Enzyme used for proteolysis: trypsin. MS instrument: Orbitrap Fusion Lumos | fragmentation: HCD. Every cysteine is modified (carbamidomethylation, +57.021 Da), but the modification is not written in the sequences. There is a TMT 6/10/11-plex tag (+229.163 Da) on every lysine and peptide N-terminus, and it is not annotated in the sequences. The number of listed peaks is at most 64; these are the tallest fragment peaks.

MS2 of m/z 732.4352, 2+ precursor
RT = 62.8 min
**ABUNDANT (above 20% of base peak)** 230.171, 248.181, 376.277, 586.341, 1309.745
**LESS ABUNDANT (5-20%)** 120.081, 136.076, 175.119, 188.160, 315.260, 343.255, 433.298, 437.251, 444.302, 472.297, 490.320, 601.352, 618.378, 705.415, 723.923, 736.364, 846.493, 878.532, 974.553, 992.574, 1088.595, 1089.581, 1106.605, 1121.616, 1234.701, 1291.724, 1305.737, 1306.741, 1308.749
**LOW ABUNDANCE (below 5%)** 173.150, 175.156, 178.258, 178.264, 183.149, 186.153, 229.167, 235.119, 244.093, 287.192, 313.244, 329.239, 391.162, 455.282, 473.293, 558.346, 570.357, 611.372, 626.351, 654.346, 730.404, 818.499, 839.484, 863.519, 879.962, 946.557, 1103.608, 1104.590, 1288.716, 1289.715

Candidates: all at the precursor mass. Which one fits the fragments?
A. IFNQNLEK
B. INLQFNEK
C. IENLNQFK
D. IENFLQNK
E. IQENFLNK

Chosen: D (IENFLQNK).

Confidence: 0.99
Fragment matches: 230.171 = tag ion; 376.277 = y1; 586.341 = b3; 472.297 = b2; 343.255 = b1; 315.260 = a1; 618.378 = y3; 490.320 = y2; 846.493 = b5; 1121.616 = y7; 974.553 = b6; 992.574 = y6; 723.923 = prec-NH3++; 120.081 = imm F; 878.532 = y5; 444.302 = a2; 601.352 = y3-NH3; 1088.595 = b7; 818.499 = a5; 558.346 = a3; 946.557 = a6; 473.293 = y2-NH3; 1104.590 = y7-NH3; 391.162 = int(ENF); 1103.608 = y7-H2O